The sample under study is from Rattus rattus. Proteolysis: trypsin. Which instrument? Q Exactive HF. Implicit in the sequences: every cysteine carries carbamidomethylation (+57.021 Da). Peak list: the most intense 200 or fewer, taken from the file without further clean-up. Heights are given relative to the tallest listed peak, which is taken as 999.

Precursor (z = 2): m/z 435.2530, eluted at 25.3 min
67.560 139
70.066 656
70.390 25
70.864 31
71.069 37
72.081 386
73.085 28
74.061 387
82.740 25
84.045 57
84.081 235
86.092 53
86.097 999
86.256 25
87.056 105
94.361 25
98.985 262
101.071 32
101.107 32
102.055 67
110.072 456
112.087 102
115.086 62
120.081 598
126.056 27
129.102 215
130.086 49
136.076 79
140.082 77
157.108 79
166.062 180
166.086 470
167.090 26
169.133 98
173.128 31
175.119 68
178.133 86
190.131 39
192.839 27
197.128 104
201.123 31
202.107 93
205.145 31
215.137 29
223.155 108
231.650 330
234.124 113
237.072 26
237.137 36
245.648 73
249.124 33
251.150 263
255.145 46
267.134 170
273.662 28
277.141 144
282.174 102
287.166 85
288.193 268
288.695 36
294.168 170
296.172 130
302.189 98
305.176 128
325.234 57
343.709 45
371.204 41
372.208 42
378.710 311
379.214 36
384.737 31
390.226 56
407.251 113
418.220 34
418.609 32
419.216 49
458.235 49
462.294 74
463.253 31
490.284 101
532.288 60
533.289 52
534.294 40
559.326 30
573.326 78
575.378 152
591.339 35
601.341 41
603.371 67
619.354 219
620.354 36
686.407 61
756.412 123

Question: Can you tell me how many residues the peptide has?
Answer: Peptide length = 7 residues.

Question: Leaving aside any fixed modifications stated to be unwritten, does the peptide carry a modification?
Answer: The answer is no.

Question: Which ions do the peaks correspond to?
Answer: immonium P (70.066), immonium P iso1 (71.069), immonium V (72.081), immonium V iso1 (73.085), immonium T (74.061), immonium L/I (86.097), immonium H (110.072), immonium R-NH3 (112.087), immonium F (120.081), y1 (166.086), y1 iso1 (167.090), internal PV-CO (169.133), internal VT-CO (173.128), internal PV (197.128), internal VT (201.123), a2 (223.155), y2-H2O (249.124), b2 (251.150), y2 (267.134), internal HR (294.168), b5^2 (302.189), b6-H2O^2 (343.709), y6^2 (378.710), y6^2 iso1 (379.214), b3-NH3 (390.226), b3 (407.251), y4 (463.253), internal HRPV (490.284), a5 (575.378), y5-H2O (601.341), b5 (603.371), y5 (619.354), y5 iso1 (620.354), b6-H2O (686.407), y6 (756.412)

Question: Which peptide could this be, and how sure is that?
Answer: LHRPVTF - probable

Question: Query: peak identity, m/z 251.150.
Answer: Assignment for m/z 251.150: b2, i.e. the first 2 residues (LH), charge 1+.

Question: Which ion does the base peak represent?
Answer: The identity of the m/z 86.097 peak is immonium L/I: the immonium ion of leucine or isoleucine.

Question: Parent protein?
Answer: Coagulation factor VII (F7, Q8K3U6, Rattus norvegicus), residues 289 to 295.

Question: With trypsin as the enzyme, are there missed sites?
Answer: None were missed.